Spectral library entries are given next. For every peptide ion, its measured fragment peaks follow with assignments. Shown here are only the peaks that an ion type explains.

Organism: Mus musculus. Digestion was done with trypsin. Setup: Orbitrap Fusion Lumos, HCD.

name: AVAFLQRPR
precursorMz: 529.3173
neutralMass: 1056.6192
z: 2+
MZ: [171.112,143.117,520.803,175.118,870.492,444.262,652.387,242.149,272.170,539.307,799.448,556.329,887.514,120.080,786.456,669.419,816.482,398.251,883.522,389.221,493.798,255.144,411.243,158.092,408.748]
int: [1.000,0.952,0.946,0.858,0.705,0.571,0.503,0.446,0.417,0.350,0.334,0.277,0.274,0.245,0.235,0.221,0.189,0.169,0.159,0.153,0.148,0.132,0.128,0.121,0.116]
annotation: ["b2","a2","precursor-NH3(2+)","y1","y7-NH3","y7(2+)","y5-NH3","b3","y2","y4-NH3","y6-NH3","y4","y7","imm. F","b7","y5","y6","int. LQR","b8","b4","y8(2+)","y2-NH3","y3-NH3","y1-NH3","y6(2+)"]
Estimated probability: 99%

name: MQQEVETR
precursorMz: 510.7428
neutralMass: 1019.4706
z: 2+
MZ: [761.383,260.106,175.118,276.166,633.320,744.358,872.414,436.217,504.280,243.079,232.110,486.223,889.453,743.375,405.214,372.191,615.307,158.091]
int: [1.000,0.341,0.318,0.273,0.261,0.220,0.196,0.187,0.167,0.124,0.098,0.093,0.090,0.084,0.084,0.063,0.058,0.056]
annotation: ["y6","b2","y1","y2","y5","y6-NH3","y7-NH3","y7-H2O(2+)","y4","b2-NH3","a2","int. QEVE","y7","y6-H2O","y3","y6-H2O(2+)","y5-H2O","y1-NH3"]
Estimated probability: 99%

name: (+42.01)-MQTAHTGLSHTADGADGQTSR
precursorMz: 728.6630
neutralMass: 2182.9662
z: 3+
MZ: [722.994,906.387,791.365,977.427,548.279,1078.480,722.659,856.394,942.438,385.153,787.370,855.892,456.191,891.414,969.445,717.323,882.407,174.057,302.116,663.311,941.936,604.281,146.062,553.757,951.434,595.273,611.262,778.363,630.789,608.271,712.308,933.432,697.812,697.311,737.344,403.165,997.453,599.768,599.268,544.750,736.842,239.113,838.370,225.096,175.117]
int: [1.000,0.898,0.724,0.664,0.630,0.442,0.422,0.393,0.343,0.295,0.282,0.266,0.253,0.250,0.237,0.236,0.230,0.227,0.221,0.217,0.207,0.204,0.179,0.176,0.175,0.172,0.172,0.164,0.155,0.151,0.150,0.149,0.144,0.142,0.130,0.126,0.113,0.112,0.112,0.101,0.089,0.087,0.087,0.084,0.075]
annotation: ["precursor-NH3(3+)","y9","y8","y10","y5","y11","precursor-H2O(3+)","y17(2+) M+1","y19(2+) M+1","b3-H2O","y16(2+)","y17(2+)","b4-H2O","y18(2+)","b9","y7-NH3","b8","b1","b2","y6","y19(2+)","b11(2+)","a1","b10(2+)","b9-H2O","b11-H2O(2+)","b5","y16-H2O(2+)","b12-H2O(2+)","y12(2+)","b6","y19-NH3(2+)","b13(2+) M+1","b13(2+)","y15(2+) M+1","b3","y20-NH3(2+)","y12-H2O(2+) M+1","y12-H2O(2+)","b10-H2O(2+)","y15(2+)","int. HT","b17-H2O(2+)","int. SH","y1"]
Estimated probability: 99%